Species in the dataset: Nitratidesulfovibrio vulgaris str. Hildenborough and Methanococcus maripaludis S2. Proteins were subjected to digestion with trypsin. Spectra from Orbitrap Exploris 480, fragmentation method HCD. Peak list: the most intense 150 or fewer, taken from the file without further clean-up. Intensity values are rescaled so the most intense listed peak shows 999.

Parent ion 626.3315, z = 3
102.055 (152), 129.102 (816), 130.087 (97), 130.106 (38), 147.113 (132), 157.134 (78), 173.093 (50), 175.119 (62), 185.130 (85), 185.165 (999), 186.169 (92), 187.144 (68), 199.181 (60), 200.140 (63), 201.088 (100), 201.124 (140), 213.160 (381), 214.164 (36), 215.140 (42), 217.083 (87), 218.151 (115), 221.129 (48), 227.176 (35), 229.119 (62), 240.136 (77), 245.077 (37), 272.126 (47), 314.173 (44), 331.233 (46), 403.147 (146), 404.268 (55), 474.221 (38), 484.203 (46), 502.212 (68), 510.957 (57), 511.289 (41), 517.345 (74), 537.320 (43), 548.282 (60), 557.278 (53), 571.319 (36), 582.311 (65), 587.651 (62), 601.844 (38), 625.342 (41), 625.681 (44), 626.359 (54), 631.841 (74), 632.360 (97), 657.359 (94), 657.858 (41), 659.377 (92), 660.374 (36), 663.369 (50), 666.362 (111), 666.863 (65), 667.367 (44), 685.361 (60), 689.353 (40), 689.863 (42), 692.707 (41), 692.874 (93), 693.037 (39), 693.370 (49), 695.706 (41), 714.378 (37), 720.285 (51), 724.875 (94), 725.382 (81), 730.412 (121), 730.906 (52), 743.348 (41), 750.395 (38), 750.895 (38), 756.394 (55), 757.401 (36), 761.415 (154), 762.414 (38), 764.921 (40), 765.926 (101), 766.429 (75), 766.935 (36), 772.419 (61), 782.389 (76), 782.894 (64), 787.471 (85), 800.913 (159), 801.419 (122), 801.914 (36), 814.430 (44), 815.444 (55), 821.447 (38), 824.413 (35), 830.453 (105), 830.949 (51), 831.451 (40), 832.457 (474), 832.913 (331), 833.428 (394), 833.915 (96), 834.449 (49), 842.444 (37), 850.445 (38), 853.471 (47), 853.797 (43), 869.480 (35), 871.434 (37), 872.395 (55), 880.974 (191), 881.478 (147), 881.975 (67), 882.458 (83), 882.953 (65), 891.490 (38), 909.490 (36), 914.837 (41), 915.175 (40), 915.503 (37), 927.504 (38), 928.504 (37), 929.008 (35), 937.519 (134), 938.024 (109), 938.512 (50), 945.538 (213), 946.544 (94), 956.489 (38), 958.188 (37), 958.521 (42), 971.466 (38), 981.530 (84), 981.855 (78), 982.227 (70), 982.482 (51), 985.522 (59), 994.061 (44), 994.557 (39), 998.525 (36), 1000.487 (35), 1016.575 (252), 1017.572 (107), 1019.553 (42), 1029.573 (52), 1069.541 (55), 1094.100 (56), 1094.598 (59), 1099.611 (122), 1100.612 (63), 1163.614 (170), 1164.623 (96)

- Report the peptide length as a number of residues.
  The peptide is 17 residues long.

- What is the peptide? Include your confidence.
    IVTDADVM(ox)AIAEDITKR [0.99]

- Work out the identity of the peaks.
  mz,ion
185.165,a(2)
832.457,y(7)
213.160,b(2)
832.913,y(15)(2+)
1016.575,y(9)
945.538,y(8)
1163.614,y(10)
800.913,y(15)-64(2+)
761.415,y(6)
102.055,Imm-E
403.147,internal TDAD
1099.611,y(10)-64
801.419,y(15)-64(2+) 13C
1017.572,y(9) 13C
1164.623,y(10) 13C
657.359,y(12)-64(2+)
946.544,y(8) 13C
724.875,y(13)(2+)
692.874,y(13)-64(2+)
186.169,a(2) 13C
981.530,b(10)-64
882.458,y(16)(2+)
725.382,y(13)(2+) 13C
782.389,y(14)(2+)
631.841,y(11)(2+)
517.345,y(4)
882.953,y(16)(2+) 13C
582.311,y(10)(2+)
782.894,y(14)(2+) 13C
1100.612,y(10)-64 13C
175.119,y(1)
404.268,y(3)
693.370,y(13)-64(2+) 13C
314.173,internal IAE
814.430,y(7)-18
657.858,y(12)-64(2+) 13C
689.353,y(12)(2+)
750.395,y(14)-64(2+)
762.414,y(6) 13C
850.445,y(16)-64(2+)
750.895,y(14)-64(2+) 13C
714.378,b(7)
801.914,y(15)-64(2+) 13C2
214.164,b(2) 13C
824.413,y(15)-17(2+)

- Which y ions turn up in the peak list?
  y1, y3, y4, y6, y7, y8, y9, y10, y11, y12, y13, y14, y15 and y16.